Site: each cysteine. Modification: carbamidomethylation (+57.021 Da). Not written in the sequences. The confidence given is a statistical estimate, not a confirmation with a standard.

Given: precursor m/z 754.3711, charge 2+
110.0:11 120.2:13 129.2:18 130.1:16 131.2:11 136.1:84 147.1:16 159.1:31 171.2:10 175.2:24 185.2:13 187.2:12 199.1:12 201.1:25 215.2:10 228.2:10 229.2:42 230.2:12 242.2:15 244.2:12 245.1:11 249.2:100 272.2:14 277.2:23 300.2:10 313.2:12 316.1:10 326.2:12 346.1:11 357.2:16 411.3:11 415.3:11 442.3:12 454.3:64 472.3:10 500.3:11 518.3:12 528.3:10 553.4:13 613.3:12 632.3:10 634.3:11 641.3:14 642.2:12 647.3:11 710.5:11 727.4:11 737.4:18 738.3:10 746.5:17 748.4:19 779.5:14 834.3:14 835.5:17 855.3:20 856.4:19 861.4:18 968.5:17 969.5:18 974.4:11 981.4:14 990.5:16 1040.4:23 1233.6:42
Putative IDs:
1. VEWLM(+15.99)GYLTSHR (confidence 0.99)
Modified residues: oxidation on M5; Precursor error: -0.9 ppm; Share of listed intensity explained: 25%; Backbone bonds with an ion: 6 of 11; Residues whose order the peaks leave open: V1-E2, M5-Y7, T9-H11
Identified fragments: 175.2 y1; 500.3 y4; 613.3 y5; 229.2 b2; 415.3 b3; 528.3 b4; 990.5 b8-18; 201.1 a2; 647.3 a5; 110.0 immonium H; 136.1 immonium Y; 159.1 immonium W

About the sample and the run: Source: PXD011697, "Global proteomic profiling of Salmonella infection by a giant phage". Sample organism: Salmonella phage SPN3US. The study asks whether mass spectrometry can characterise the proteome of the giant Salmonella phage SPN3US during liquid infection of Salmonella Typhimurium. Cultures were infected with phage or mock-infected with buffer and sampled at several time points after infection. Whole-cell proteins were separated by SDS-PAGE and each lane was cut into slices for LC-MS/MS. Protein cleavage by trypsin. Note that the instrument was Orbitrap Fusion Lumos. Fragment m/z values are accurate only to about 0.5.